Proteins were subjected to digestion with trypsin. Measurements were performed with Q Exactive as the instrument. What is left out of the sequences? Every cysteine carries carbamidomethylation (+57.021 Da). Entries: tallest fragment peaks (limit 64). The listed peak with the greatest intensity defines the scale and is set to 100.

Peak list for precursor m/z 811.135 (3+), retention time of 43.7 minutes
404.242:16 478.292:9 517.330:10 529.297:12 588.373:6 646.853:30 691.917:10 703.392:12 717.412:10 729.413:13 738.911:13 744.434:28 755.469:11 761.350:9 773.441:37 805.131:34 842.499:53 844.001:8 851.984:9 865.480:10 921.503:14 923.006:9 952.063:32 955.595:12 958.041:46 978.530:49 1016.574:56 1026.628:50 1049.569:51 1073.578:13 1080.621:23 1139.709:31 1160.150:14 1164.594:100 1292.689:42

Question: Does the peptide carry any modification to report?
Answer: No, there is none to report.

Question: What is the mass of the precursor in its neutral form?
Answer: First m/z − 1.00728, then × 3: 2430.383 Da.

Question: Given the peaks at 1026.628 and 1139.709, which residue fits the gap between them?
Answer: The separation is 113.081, consistent with leucine or isoleucine (L/I) at residue mass 113.084.

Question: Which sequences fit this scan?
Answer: LSAKESLLLALKDAGGFEALVTGK
Chance of being right: 0.99

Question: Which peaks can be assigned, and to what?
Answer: 517.330 = y5+, 588.373 = y6+, 717.412 = y7+, 921.503 = y9+, 978.530 = y10+, 1049.569 = y11+, 1164.594 = y12+, 1292.689 = y13+, 646.853 = y13++, 703.392 = y14++, 738.911 = y15++, 851.984 = y17++, 952.063 = y19++, 1016.574 = y20++, 1080.621 = y21++, 744.434 = y22+++, 773.441 = y23+++, 529.297 = b5+, 729.413 = b7+, 842.499 = b8+, 955.595 = b9+, 478.292 = b9++, 1026.628 = b10+, 1139.709 = b11+, 691.917 = b13++, 958.041 = b19++, 805.131 = parent-H2O+++